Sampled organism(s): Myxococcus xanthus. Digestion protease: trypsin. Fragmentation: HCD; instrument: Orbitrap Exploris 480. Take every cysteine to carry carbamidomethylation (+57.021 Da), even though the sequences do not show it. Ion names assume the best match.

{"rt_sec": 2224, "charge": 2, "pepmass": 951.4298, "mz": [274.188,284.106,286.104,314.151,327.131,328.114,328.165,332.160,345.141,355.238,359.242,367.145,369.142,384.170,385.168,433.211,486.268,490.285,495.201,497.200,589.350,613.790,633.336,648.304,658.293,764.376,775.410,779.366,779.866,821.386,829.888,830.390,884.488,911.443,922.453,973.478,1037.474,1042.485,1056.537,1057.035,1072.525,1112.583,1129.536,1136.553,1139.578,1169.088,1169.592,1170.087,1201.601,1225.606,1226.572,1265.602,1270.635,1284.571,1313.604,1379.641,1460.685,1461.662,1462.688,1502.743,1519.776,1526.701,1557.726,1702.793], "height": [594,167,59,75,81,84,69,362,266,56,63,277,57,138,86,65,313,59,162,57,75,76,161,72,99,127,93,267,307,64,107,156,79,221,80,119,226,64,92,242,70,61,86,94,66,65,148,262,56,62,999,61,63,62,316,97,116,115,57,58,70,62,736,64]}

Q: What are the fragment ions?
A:
| m/z | ion |
|---|---|
| 274.188 | y2 +VR |
| 486.268 | y4 +PD |
| 633.336 | y5 +F |
| 764.376 | y6 +M |
| 911.443 | y7 +F |
| 1042.485 | y8 +M |
| 1226.572 | y10 +PS |
| 613.790 | y10++ |
| 1313.604 | y11 +S |
| 1460.685 | y12 +F |
| 1557.726 | y13 +P |
| 779.366 | y13++ |
| 829.888 | y14++ +T |
| 345.141 | b3 +NET |
| 648.304 | y11-H2O++ |
| 327.131 | b3-H2O |
| 328.114 | b3-NH3 |
| 314.151 | int(PFS-H2O) |
| 332.160 | int(PFS) |
| 433.211 | int(TPFS) |
| 779.866 | y13++ iso1 |
| 830.390 | y14++ iso1 |

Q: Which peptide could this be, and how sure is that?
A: NETPFSPSMFMFPDVR
P(correct): 0.99

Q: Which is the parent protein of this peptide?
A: DUF2169 domain-containing protein (MXAN_2096, Q1DAJ9), residues 6 to 21.

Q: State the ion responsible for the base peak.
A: m/z 1226.572 represents y10, namely the last 10 residues (PSMFMFPDVR), charge 1+.

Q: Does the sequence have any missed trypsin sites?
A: No, none.

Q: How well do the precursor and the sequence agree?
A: Against the calculated m/z of 951.4317, the error is -2.0 ppm.